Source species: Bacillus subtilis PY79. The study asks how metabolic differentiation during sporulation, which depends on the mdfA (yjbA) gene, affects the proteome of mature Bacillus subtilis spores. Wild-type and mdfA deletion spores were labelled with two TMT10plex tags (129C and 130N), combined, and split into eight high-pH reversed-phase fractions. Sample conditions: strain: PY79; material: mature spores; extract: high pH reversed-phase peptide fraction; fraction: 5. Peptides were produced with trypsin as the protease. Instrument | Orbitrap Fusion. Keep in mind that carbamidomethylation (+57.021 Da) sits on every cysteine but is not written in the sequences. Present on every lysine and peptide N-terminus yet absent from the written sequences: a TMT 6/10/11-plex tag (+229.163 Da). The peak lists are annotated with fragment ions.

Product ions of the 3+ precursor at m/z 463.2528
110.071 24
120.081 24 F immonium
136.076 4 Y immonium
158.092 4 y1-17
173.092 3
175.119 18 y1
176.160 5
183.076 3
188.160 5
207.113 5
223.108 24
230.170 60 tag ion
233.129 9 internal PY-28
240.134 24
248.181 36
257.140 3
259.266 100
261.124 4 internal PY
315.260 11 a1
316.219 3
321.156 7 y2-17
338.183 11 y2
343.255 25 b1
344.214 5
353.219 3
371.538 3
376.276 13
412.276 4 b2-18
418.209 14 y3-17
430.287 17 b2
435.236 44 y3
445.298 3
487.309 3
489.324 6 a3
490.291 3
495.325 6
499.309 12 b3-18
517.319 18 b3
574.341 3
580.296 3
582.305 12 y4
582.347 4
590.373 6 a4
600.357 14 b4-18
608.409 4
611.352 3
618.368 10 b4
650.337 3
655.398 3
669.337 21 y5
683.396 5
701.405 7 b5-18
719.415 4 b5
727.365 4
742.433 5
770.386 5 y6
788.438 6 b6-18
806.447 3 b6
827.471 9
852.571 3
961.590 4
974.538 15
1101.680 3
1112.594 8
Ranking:
- ISSTTSFPYR (confidence 99%)
Modified residues: only the fixed ones; Elemental formula: C60[13C]4H99N14[15N]O19; Calculated monoisotopic mass: 1386.7346 Da; Intensity explained: 52%; Cleavages seen: 9 of 9; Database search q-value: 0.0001; Taxon: Bacillus subtilis; Observed mass: 1386.737 Da; Residues whose order the peaks leave open: none